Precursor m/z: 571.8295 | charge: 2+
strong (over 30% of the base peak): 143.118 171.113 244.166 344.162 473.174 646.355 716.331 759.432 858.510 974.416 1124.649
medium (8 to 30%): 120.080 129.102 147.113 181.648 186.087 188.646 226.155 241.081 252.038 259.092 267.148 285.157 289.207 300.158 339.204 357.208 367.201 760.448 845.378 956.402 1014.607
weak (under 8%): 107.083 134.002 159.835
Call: QGVVLGQNLSK - secure, 99%
Modified residues: none
Chemical formula: C49H87N15O16
Precursor mass error: -0.9 ppm
Cleavages seen: 6 of 10
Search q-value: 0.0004
Taxon: Homo sapiens
Observed mass: 1141.644 Da
Stretches of unproven order: G6-S10
Fragment ions:
129.10 → y1-H2O
147.11 → y1
186.09 → b2
267.15 → b3-H2O
285.16 → b3
367.20 → b4-NH3
646.36 → y6
759.43 → y7
858.51 → y8
1014.61 → y10

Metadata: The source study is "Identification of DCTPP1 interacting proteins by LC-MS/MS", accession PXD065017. Derived from Homo sapiens. The sample: strain: HTR-8/SVneo; material: cell lysate; treatment: anti-HA immunoprecipitation; extract: anti-HA immunoprecipitate, in-gel tryptic digest. Peptides were generated by digestion with trypsin. The spectra were recorded on Orbitrap Eclipse. Note that fragments of known charge are reported as if singly charged.